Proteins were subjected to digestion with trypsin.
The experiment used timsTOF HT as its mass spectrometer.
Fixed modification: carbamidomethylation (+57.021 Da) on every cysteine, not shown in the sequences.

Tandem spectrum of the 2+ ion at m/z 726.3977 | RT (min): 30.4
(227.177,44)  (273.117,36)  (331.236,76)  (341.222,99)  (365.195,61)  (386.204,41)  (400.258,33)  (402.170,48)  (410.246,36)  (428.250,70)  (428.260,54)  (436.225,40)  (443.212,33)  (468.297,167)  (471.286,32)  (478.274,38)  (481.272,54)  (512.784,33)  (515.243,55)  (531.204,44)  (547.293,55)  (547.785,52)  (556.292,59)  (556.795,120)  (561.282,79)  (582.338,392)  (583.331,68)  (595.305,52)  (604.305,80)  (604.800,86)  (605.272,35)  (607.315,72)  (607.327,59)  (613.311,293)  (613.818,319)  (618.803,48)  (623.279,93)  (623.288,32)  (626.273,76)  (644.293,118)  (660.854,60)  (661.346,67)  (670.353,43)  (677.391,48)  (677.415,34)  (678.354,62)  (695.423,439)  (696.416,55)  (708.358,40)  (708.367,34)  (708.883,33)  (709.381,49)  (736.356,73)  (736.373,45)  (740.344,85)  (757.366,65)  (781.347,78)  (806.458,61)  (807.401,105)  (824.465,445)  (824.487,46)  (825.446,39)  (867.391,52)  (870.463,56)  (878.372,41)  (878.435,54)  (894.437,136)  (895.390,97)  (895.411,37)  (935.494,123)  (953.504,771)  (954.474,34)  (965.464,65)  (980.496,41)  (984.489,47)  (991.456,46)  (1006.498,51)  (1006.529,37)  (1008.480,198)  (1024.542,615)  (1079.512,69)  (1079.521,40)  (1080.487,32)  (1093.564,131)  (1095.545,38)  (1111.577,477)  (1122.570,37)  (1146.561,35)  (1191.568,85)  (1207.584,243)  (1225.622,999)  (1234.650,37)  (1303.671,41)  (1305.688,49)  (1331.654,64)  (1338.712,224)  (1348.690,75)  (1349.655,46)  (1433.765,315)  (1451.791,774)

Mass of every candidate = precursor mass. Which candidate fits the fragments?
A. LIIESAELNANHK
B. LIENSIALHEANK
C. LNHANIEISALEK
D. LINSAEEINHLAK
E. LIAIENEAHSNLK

D, namely LINSAEEINHLAK. Matches among the b and y ions: 5 for A, 5 for B, 4 for C, 22 for D and 5 for E.

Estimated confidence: 99%
Peak assignments:
b_2	227.18
y_3	331.24
b_3	341.22
internal-INH	365.20
internal-INSA	386.20
a_4	400.26
b_4-H2O	410.25
b_4	428.25
internal-AEEI	443.21
y_4	468.30
b_5-H2O	481.27
y_9^2+	512.78
y_10-H2O^2+	547.29
y_10-NH3^2+	547.79
y_10^2+	556.29
b_10^2+	561.28
y_5	582.34
y_11-H2O^2+	604.31
y_11-NH3^2+	604.80
y_11^2+	613.31
y_11^2+ isotope	613.82
y_12-H2O^2+	660.85
y_12-NH3^2+	661.35
y_6	695.42
b_7-NH3	740.34
b_7	757.37
y_7-H2O	806.46
y_7	824.47
b_8	870.46
y_8-H2O	935.49
y_8	953.50
b_9	984.49
y_9-H2O	1006.53
y_9	1024.54
y_10-H2O	1093.56
y_10	1111.58
y_11-H2O	1207.58
y_11	1225.62
b_11	1234.65
b_12	1305.69
y_12	1338.71
p	1451.79